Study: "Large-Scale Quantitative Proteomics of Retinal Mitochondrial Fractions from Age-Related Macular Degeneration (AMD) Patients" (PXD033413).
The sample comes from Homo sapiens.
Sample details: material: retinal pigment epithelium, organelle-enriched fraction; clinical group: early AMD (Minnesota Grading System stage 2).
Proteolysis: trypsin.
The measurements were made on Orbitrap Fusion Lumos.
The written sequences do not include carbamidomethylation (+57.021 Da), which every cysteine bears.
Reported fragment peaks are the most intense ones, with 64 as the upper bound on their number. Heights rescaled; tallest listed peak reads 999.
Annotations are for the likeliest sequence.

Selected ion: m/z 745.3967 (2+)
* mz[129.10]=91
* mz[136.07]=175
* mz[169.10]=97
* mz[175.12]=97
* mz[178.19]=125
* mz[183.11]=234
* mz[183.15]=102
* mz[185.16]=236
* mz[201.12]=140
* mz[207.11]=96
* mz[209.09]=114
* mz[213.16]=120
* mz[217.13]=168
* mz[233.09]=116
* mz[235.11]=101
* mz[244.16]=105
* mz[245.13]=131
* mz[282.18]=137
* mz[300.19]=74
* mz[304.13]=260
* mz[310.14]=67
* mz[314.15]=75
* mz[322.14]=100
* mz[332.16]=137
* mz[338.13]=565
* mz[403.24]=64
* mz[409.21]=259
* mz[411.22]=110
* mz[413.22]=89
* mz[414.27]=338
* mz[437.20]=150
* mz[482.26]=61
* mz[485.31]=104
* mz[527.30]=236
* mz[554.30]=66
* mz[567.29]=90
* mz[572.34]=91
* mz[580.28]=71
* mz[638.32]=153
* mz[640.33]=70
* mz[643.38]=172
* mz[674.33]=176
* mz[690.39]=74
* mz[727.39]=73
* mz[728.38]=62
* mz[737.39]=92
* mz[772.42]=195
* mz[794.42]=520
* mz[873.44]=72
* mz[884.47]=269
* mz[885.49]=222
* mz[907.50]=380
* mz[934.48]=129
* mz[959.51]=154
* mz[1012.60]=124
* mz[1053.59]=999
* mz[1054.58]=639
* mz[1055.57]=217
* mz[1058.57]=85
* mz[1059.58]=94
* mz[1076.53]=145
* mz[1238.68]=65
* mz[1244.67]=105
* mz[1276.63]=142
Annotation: y1-H2O 129.10, b2 209.09, int(PAL) 282.18, y3-NH3 300.19, a3 310.14, b3 338.13, a4 409.21, int(PALE) 411.22, y4 414.27, b4 437.20, int(PALEA) 482.26, y5 485.31, y11++ 527.30, y6 572.34, y7 643.38, y8 772.42, y11 1053.59, b11 1076.53
Potential peptides:
1) [-17.0265]-QPEVPALEASAPLGK (prob. 99%)
Modifications: cyclisation to pyroglutamate on the N-terminus | Elemental formula: C67H108N16O22 | Monoisotopic mass: 1488.7824 Da | Precursor error: -2.4 ppm | Share of listed intensity explained: 36% | Source protein: Putative monooxygenase p33MONOX (KIAA1191, Q96A73) | Measured neutral mass: 1488.779 Da